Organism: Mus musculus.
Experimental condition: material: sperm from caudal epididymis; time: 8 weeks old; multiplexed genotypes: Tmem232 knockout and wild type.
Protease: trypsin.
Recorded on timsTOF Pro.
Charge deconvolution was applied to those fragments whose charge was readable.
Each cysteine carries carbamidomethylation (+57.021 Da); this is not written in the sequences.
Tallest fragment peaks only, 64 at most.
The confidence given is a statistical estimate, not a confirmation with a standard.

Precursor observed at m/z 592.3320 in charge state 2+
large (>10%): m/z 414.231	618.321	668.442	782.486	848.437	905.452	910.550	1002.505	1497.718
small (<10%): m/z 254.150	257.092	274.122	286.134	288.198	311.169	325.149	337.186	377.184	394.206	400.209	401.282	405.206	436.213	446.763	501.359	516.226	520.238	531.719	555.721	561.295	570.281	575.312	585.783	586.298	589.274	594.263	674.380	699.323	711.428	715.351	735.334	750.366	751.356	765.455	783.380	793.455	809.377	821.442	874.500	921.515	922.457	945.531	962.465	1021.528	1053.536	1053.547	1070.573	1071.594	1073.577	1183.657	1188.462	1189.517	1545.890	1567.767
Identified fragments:
274.122 → b2
288.198 → y2
401.282 → y3
516.226 → b4
668.442 → y6
765.455 → y7-NH3
782.486 → y7
783.380 → b7
910.550 → y8
1053.547 → y9-NH3
1070.573 → y9
1183.657 → parent
Peptide candidates: {"ICQNPAVIIR": "very strong, 99%"}
Modifications: only the fixed ones; Error: -4.1 ppm; Bond coverage: 6 of 9; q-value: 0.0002